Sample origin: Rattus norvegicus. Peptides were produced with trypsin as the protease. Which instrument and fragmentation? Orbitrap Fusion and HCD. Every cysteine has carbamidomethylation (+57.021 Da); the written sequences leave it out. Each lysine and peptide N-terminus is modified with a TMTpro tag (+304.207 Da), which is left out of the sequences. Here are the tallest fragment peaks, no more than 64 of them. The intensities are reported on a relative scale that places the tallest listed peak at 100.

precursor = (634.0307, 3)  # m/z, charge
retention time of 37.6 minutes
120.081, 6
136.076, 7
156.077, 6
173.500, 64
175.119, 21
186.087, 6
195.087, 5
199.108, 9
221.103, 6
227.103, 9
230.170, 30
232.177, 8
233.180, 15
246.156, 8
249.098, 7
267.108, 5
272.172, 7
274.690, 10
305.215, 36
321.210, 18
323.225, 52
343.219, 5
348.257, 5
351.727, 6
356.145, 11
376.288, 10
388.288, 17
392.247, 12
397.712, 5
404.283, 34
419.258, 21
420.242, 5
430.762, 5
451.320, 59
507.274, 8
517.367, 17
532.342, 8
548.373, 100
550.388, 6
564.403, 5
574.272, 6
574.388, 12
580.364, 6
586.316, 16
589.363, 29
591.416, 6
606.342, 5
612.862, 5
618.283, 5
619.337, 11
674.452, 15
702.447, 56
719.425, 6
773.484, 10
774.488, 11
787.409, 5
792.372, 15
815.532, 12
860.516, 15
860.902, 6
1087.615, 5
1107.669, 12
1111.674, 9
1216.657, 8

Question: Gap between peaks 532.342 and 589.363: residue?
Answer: A gap of 57.021 fits glycine (G), residue mass 57.021.

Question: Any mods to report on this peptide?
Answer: No, none to report.

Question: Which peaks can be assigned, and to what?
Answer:
274.69	y2^2
305.22	whole tag
343.22	y3^2
356.15	int(PEE)
419.26	b1
451.32	y1
532.34	b2
548.37	y2
589.36	b3
674.45	a4
702.45	b4
773.48	b5
860.52	b6

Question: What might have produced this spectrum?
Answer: NLGLASPEEHPK - 0.99

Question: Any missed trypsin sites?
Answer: Zero.

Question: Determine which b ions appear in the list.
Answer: b1, b2, b3, b4, b5 and b6.

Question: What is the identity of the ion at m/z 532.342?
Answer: mz=532.342; ion=b2; description=the first 2 residues (NL), charge 1+